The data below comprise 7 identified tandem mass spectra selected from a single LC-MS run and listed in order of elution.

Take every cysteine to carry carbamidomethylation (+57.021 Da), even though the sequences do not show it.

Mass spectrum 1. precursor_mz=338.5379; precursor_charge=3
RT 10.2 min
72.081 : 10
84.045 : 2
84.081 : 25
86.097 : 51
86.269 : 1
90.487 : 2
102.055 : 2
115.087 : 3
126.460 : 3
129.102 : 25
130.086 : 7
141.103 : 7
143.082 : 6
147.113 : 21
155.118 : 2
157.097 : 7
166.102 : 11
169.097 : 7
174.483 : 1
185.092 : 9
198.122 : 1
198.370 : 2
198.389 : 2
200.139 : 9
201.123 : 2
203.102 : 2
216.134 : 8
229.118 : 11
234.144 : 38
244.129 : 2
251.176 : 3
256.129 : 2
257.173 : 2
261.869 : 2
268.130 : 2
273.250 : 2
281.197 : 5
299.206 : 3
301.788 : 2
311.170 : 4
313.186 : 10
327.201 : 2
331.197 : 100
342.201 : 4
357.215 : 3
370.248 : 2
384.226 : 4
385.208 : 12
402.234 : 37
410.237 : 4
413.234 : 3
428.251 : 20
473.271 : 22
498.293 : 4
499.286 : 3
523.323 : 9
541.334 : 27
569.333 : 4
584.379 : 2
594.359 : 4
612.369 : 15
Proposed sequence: AKVELAAPSK
ID confidence: very strong, 99%
Next best: n/a
Assignments: [(72.08, "immonium V"), (84.05, "immonium E-H2O"), (84.08, "immonium K-NH3"), (86.10, "immonium L/I"), (102.06, "immonium E"), (115.09, "int AA-CO"), (129.10, "y1-H2O"), (130.09, "y1-NH3"), (141.10, "b3-H2O++"), (143.08, "int AA"), (147.11, "y1"), (157.10, "y3-H2O++"), (166.10, "y3++"), (169.10, "int AP"), (185.09, "int PS"), (200.14, "b2"), (201.12, "int VE-CO"), (216.13, "y2-H2O"), (229.12, "int VE"), (234.14, "y2"), (256.13, "int APS"), (281.20, "b3-H2O"), (299.21, "b3"), (313.19, "y3-H2O"), (331.20, "y3"), (342.20, "int VEL"), (357.22, "int KVE"), (384.23, "y4-H2O"), (385.21, "y4-NH3"), (402.23, "y4"), (410.24, "b4-H2O"), (428.25, "b4"), (473.27, "y5"), (523.32, "b5-H2O"), (541.33, "b5"), (569.33, "y6-NH3"), (584.38, "a6"), (594.36, "b6-H2O"), (612.37, "b6")]

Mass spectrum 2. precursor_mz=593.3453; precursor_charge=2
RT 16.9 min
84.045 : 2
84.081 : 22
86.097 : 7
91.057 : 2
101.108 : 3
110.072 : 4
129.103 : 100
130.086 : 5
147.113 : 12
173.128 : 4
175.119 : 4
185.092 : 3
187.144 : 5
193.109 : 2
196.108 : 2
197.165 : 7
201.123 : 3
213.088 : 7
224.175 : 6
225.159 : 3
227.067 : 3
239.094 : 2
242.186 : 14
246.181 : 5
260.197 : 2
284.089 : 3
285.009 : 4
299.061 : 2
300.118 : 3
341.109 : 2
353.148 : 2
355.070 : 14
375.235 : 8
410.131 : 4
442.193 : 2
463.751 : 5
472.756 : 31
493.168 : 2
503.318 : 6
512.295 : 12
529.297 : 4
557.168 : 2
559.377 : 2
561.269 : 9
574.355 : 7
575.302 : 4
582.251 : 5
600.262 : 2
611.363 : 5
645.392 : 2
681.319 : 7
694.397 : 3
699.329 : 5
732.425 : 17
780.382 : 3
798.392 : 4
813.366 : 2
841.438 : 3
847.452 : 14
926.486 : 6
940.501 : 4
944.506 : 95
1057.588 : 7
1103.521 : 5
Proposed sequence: KLPDSAAGTVVK
ID confidence: very strong, 99%
Next best: n/a
Assignments: [(84.08, "immonium K-NH3"), (86.10, "immonium L/I"), (101.11, "a1"), (129.10, "y1-H2O"), (130.09, "y1-NH3"), (147.11, "y1"), (173.13, "int TV-CO"), (185.09, "int PD-CO"), (201.12, "int TV"), (213.09, "int PD"), (224.18, "b2-H2O"), (225.16, "b2-NH3"), (242.19, "b2"), (246.18, "y2"), (300.12, "int PDS"), (442.19, "int PDSAA"), (463.75, "y10-H2O++"), (472.76, "y10++"), (503.32, "y5"), (529.30, "y11++"), (574.36, "y6"), (645.39, "y7"), (732.43, "y8"), (841.44, "b9"), (847.45, "y9"), (926.49, "y10-H2O"), (940.50, "b10"), (944.51, "y10"), (1057.59, "y11")]

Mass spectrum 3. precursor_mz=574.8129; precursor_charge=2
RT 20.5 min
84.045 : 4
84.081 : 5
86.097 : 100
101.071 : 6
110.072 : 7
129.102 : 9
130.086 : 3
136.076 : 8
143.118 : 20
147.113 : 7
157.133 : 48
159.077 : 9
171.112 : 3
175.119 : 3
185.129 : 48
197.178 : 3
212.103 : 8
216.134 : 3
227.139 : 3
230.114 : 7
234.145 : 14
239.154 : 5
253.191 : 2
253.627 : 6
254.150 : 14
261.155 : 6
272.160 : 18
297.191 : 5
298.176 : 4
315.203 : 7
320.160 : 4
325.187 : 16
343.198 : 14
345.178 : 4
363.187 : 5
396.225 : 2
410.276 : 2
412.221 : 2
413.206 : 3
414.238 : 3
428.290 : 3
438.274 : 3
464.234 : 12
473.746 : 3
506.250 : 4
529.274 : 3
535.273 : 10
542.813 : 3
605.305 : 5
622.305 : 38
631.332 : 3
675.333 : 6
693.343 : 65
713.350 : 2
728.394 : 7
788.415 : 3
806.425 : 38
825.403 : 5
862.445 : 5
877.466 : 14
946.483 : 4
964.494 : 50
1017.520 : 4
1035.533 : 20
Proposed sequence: IASALASATESK
ID confidence: very strong, 99%
Next best: n/a
Assignments: [(84.05, "immonium E-H2O"), (84.08, "immonium K-NH3"), (86.10, "immonium L/I"), (129.10, "y1-H2O"), (130.09, "y1-NH3"), (147.11, "y1"), (157.13, "a2"), (159.08, "int AS"), (185.13, "b2"), (212.10, "int ASA-H2O"), (216.13, "y2-H2O"), (230.11, "int ASA"), (234.15, "y2"), (254.15, "b3-H2O"), (272.16, "b3"), (315.20, "a4"), (325.19, "b4-H2O"), (343.20, "b4"), (345.18, "y3-H2O"), (363.19, "y3"), (438.27, "b5-H2O"), (464.23, "y4"), (473.75, "y10-H2O++"), (535.27, "y5"), (622.31, "y6"), (675.33, "y7-H2O"), (693.34, "y7"), (788.42, "y8-H2O"), (806.43, "y8"), (877.47, "y9"), (946.48, "y10-H2O"), (964.49, "y10"), (1017.52, "y11-H2O"), (1035.53, "y11")]

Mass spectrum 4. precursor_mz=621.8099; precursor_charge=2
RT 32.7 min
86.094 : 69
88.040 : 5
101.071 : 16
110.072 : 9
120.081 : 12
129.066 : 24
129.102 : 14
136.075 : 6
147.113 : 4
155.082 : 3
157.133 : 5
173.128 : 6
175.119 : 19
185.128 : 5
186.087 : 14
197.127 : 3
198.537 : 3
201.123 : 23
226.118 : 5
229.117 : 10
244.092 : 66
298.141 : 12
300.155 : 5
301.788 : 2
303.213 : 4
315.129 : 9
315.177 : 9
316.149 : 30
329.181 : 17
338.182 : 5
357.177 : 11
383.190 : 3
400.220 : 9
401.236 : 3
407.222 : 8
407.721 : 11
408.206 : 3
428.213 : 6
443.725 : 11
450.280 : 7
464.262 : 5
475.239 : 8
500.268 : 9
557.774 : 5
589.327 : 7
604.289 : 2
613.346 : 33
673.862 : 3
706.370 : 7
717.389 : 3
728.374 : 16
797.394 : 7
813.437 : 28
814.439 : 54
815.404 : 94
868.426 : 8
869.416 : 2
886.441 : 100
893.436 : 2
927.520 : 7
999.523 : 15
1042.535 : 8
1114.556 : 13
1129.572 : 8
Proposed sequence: GADLASDYFKR
ID confidence: very strong, 99%
Next best: n/a
Assignments: [(86.09, "immonium L/I"), (88.04, "immonium D"), (101.07, "a2"), (120.08, "immonium F"), (129.07, "b2"), (136.08, "immonium Y"), (157.13, "int LA-CO"), (175.12, "y1"), (185.13, "int LA"), (201.12, "int DL-CO"), (229.12, "int DL"), (244.09, "b3"), (300.16, "int ADL"), (303.21, "y2"), (329.18, "a4"), (357.18, "b4"), (400.22, "a5"), (408.21, "y6++"), (428.21, "b5"), (443.73, "y7++"), (450.28, "y3"), (500.27, "y8++"), (557.77, "y9++"), (613.35, "y4"), (728.37, "y5"), (797.39, "y6-H2O"), (815.40, "y6"), (868.43, "y7-H2O"), (869.42, "y7-NH3"), (886.44, "y7"), (999.52, "y8"), (1114.56, "y9")]

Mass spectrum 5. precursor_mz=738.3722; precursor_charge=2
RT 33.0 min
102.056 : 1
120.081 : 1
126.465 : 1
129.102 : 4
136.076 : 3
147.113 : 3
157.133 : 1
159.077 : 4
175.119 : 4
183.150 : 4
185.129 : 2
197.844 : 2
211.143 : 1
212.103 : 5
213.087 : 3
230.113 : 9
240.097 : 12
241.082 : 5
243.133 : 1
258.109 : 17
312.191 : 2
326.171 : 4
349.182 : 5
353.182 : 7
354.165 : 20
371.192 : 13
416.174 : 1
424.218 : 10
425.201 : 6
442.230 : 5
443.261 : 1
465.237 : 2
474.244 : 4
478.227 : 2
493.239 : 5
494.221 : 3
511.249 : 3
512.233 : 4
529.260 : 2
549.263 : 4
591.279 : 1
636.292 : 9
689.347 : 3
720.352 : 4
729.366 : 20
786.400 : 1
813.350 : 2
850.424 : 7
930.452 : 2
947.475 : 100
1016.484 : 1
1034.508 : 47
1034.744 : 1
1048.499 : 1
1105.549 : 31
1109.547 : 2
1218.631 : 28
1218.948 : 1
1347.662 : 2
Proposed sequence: QELASPITSAESSR
ID confidence: very strong, 99%
Next best: n/a
Assignments: [(102.06, "immonium E"), (157.13, "int LA-CO"), (159.08, "int AS"), (175.12, "y1"), (183.15, "int PI-CO"), (185.13, "int LA"), (211.14, "int PI"), (230.11, "a2"), (240.10, "b2-H2O"), (241.08, "b2-NH3"), (243.13, "int EL"), (258.11, "b2"), (312.19, "int PIT"), (349.18, "y3"), (353.18, "b3-H2O"), (354.17, "b3-NH3"), (371.19, "b3"), (424.22, "b4-H2O"), (425.20, "b4-NH3"), (442.23, "b4"), (465.24, "y9-H2O++"), (474.24, "y9++"), (478.23, "y4"), (511.25, "b5-H2O"), (512.23, "b5-NH3"), (529.26, "b5"), (549.26, "y5"), (636.29, "y6"), (729.37, "precursor-H2O++"), (850.42, "y8"), (930.45, "y9-NH3"), (947.48, "y9"), (1034.51, "y10"), (1105.55, "y11"), (1109.55, "b11-H2O"), (1218.63, "y12"), (1347.66, "y13")]

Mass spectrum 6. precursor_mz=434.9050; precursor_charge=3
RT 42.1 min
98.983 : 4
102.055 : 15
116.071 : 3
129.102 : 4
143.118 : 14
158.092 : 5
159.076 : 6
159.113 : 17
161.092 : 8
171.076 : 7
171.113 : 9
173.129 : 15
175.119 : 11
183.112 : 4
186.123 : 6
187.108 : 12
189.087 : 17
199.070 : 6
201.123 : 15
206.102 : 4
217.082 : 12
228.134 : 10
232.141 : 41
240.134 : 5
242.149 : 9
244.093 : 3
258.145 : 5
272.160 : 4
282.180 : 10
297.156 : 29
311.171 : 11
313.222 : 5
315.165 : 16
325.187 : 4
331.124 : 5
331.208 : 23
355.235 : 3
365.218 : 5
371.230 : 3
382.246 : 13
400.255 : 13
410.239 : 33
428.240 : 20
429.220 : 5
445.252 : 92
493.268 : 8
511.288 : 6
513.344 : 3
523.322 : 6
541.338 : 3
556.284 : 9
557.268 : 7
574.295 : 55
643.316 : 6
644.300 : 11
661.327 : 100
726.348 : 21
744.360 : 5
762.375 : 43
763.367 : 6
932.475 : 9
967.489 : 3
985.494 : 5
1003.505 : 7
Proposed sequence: ISVAGITSENVGR
ID confidence: very strong, 99%
Next best: n/a
Assignments: [(102.06, "immonium E"), (143.12, "int VA-CO"), (158.09, "y1-NH3"), (159.11, "int SV-CO"), (161.09, "int TS-CO"), (171.08, "int TS-H2O"), (171.11, "int VA"), (173.13, "a2"), (175.12, "y1"), (183.11, "b2-H2O"), (187.11, "int SV"), (189.09, "int TS"), (199.07, "int SE-H2O"), (201.12, "b2"), (217.08, "int SE"), (228.13, "int VAG"), (232.14, "y2"), (240.13, "int SVA-H2O"), (242.15, "int AGI"), (244.09, "int EN"), (258.15, "int SVA"), (272.16, "int GIT"), (282.18, "b3-H2O"), (315.17, "int SVAG"), (331.12, "int SEN"), (331.21, "y3"), (371.23, "b4"), (410.24, "b5-H2O"), (445.25, "y4"), (513.34, "a6"), (523.32, "b6-H2O"), (541.34, "b6"), (556.28, "y5-H2O"), (557.27, "y5-NH3"), (574.30, "y5"), (643.32, "y6-H2O"), (644.30, "y6-NH3"), (661.33, "y6"), (744.36, "y7-H2O"), (762.38, "y7"), (932.48, "y9"), (985.49, "y10-H2O"), (1003.51, "y10")]

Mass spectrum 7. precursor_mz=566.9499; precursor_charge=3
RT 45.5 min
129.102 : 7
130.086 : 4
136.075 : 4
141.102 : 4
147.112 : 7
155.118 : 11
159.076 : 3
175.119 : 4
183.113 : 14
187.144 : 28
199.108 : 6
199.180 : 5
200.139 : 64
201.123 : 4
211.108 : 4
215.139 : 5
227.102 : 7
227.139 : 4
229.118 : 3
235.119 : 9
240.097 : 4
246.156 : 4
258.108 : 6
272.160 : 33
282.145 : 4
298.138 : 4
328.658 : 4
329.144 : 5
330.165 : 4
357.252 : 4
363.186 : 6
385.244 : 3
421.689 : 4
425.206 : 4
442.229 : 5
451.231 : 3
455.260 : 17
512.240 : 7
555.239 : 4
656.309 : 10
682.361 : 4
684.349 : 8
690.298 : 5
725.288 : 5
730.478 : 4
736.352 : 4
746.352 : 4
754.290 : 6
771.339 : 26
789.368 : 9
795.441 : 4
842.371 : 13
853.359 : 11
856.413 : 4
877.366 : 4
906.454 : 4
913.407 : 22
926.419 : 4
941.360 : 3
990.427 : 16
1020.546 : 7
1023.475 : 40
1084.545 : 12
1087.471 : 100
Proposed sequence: NLTGLIPHVM[+15.9949]EDSEK
ID confidence: very strong, 99%
Next best: n/a
Assignments: [(129.10, "y1-H2O"), (130.09, "y1-NH3"), (147.11, "y1"), (200.14, "a2"), (211.11, "b2-NH3"), (272.16, "int LTG"), (363.19, "y3"), (385.24, "int LTGL"), (725.29, "int PHVM[+15.9949]ED"), (736.35, "y13++"), (754.29, "y6"), (853.36, "y7"), (926.42, "y8-CH4SO"), (990.43, "y8"), (1023.48, "y9-CH4SO"), (1087.47, "y9")]

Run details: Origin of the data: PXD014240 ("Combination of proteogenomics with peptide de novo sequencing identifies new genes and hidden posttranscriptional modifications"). The origin of the sample is Sordaria macrospora. Protein digestion was performed with trypsin.